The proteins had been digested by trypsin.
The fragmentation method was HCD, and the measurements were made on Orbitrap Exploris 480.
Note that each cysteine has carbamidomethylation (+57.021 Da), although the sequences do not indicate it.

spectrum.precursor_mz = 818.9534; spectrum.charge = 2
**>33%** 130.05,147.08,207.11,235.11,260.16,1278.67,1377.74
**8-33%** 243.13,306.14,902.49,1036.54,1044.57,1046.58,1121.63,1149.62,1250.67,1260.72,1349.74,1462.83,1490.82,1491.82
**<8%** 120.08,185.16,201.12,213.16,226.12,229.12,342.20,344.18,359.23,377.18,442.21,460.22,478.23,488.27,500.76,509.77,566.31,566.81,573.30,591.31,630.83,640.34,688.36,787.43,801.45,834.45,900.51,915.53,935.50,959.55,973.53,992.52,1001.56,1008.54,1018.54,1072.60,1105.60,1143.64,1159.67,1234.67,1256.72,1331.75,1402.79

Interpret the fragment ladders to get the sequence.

For the precursor at m/z 818.9534 in charge state 2+, the neutral mass is 1635.892 Da.

The y ladder begins at 19.018 (water plus a proton) and is read from the C-terminus:
y1 147.08: +128.06 = Q
y2 260.16: +113.08 = L/I
y3 359.23: +99.07 = V
y4 488.27: +129.04 = E
y 959.55: +471.28 = residues not identified by this step
y 1046.58: +87.03 = S
y 1159.67: +113.09 = L/I
y 1260.72: +101.05 = T
y 1331.75: +71.03 = A
y 1402.79: +71.04 = A
From the final y ion to the full peptide (MH+): 234.11 = a gap that could be A + Y, or F + S, or H + P

b ladder, read from the N-terminal end, beginning with a proton (1.007):
b2 235.11: +234.10 = a gap that could be A + Y, or F + S, or H + P
b3 306.14: +71.03 = A
b4 377.18: +71.04 = A
b5 478.23: +101.05 = T
b6 591.31: +113.08 = L/I
b8 834.45: +243.14 = a gap that could be D + K, or R + S
b9 935.50: +101.05 = T
b10 1036.54: +101.04 = T
b11 1149.62: +113.08 = L/I
b12 1278.67: +129.05 = E
b13 1377.74: +99.07 = V
b14 1490.82: +113.08 = L/I
Between the last b ion and the whole peptide (MH+ - H2O): 128.07 = Q

Between the cleavages of b 834.45 and y 959.55, by the precursor mass: 156.09 = R

Result: [234.10 Da]AATLSRTTLEVLQ, incomplete where a mass is shown. Mass does not tell L from I, so L stands for either.

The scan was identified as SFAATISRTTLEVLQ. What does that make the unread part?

SF weighs 234.100, for the gap of 234.10.
Total: 1635.883 Da calculated, 1635.892 Da from the precursor.

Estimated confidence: 90%
Fragment assignments: {"120.08": "imm. F", "130.05": "y1-NH3", "147.08": "y1", "185.16": "VL-CO internal", "201.12": "IS internal", "207.11": "a2", "213.16": "VL internal", "229.12": "EV internal", "235.11": "b2", "243.13": "y2-NH3", "260.16": "y2", "306.14": "b3", "342.20": "y3-NH3", "344.18": "TLE internal", "359.23": "y3", "377.18": "b4", "460.22": "b5-H2O", "478.23": "b5", "488.27": "y4", "509.77": "b10-H2O++", "566.31": "b11-H2O++", "566.81": "b11-H2O++ isotope", "573.30": "b6-H2O", "591.31": "b6", "630.83": "b12-H2O++", "834.45": "b8", "935.50": "b9", "959.55": "y8", "1008.54": "a10", "1018.54": "b10-H2O", "1036.54": "b10", "1046.58": "y9", "1121.63": "a11", "1149.62": "b11", "1159.67": "y10", "1250.67": "a12", "1260.72": "y11", "1278.67": "b12", "1331.75": "y12", "1349.74": "a13", "1377.74": "b13", "1402.79": "y13", "1462.83": "a14", "1490.82": "b14", "1491.82": "b14 isotope"}